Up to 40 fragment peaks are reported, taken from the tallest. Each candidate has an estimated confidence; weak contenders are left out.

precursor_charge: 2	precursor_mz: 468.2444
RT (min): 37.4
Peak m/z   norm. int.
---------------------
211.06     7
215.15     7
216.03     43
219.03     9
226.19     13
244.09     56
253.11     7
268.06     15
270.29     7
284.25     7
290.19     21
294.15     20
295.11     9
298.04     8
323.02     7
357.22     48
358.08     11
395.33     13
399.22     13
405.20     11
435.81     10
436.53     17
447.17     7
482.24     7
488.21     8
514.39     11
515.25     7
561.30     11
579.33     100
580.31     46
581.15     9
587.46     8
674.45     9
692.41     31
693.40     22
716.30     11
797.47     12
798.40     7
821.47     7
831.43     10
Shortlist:
1. NELPSTFK (confident, 99%)
PTMs: none
Elemental formula: C42H66N10O14
Calculated mass: 934.4760 Da
Precursor mass error: -1.9 ppm
Explained intensity: 64%
Bond coverage: 6 of 7
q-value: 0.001
Precursor neutral mass: 934.474 Da
Interpreted peaks: a2 (216.03) | b2-H2O (226.19) | b2 (244.09) | y5(2+) (290.19) | y2 (294.15) | b3 (357.22) | b3 M+1 (358.08) | y3 (395.33) | y4 (482.24) | y5-H2O (561.30) | y5 (579.33) | y5 M+1 (580.31) | y6-H2O (674.45) | y6 (692.41) | y7 (821.47)

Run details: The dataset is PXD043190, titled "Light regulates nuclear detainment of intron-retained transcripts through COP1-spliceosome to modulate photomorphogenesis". The sample was sourced from Arabidopsis thaliana. Sample details: genotype: DCS6 overexpression (YFP tag); treatment: immunoprecipitation bait DCS6 (YFP tag). For digestion, trypsin was used. Spectra from Orbitrap Fusion, fragmentation method HCD. Fragment m/z values are accurate only to about 0.5.